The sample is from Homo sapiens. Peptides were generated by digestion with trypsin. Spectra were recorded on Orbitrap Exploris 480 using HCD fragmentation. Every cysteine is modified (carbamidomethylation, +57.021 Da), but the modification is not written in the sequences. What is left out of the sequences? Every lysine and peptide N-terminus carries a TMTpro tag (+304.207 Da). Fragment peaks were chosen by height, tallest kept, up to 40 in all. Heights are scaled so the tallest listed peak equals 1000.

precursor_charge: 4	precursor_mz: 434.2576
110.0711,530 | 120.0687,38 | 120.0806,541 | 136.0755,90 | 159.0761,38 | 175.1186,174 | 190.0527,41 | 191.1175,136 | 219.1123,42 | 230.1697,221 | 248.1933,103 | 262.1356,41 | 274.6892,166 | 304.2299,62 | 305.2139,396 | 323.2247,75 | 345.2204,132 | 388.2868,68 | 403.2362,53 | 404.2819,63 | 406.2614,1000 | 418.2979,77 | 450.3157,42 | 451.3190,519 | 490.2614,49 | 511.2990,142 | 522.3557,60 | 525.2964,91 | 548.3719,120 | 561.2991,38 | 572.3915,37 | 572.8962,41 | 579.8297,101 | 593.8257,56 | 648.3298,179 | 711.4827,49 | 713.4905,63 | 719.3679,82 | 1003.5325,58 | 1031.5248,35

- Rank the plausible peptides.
  LACRPFHPK
ID confidence: 98%

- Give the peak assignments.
  110.0711 [imm(H)], 120.0806 [imm(F)], 274.6892 [y2++], 305.2139 [whole tag], 403.2362 [b4++], 418.2979 [b1+], 451.3190 [y1+], 525.2964 [b6++], 548.3719 [y2+], 593.8257 [b7++]